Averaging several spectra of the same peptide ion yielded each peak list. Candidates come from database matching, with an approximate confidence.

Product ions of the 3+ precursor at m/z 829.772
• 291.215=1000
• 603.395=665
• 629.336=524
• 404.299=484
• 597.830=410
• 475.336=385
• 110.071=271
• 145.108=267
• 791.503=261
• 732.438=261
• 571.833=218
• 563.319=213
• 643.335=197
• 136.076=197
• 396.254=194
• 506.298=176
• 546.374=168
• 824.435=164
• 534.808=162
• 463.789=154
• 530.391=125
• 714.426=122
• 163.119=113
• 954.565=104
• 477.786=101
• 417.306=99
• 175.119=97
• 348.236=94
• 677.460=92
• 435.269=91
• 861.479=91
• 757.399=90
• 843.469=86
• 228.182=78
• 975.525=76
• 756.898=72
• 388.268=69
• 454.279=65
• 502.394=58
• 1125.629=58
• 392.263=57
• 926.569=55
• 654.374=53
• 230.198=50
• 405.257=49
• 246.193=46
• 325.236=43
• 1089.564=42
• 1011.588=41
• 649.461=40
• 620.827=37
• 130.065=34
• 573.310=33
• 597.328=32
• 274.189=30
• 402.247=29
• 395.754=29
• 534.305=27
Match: [iTRAQ4plex]-K[iTRAQ4plex]IFNYGGGC[Carbamidomethyl]LNNEEGAALK[iTRAQ4plex] - 99%
Explained intensity: 68%
Stretches of unproven order: none
Annotated peaks: immonium Y = 136.076, tag ion = 145.108, y1-NH3 = 274.189, y1 = 291.215, b4²⁺ = 396.254, y2 = 404.299, b1 = 417.306, y3 = 475.336, b5²⁺ = 477.786, a2 = 502.394, b6²⁺ = 506.298, b2 = 530.391, b7²⁺ = 534.808, y4 = 546.374, b8²⁺ = 563.319, y5 = 603.395, b9²⁺ = 643.335, a3 = 649.461, b3 = 677.460, y6-H2O = 714.426, y6 = 732.438, b11²⁺ = 756.898, b11²⁺ 13C = 757.399, b4 = 791.503, y7-H2O = 843.469, y7 = 861.479, a5 = 926.569, b5 = 954.565, y8 = 975.525, b6 = 1011.588, y9 = 1089.564, b8 = 1125.629

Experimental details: Sample species: Plasmodium falciparum. Fragmentation mode: HCD.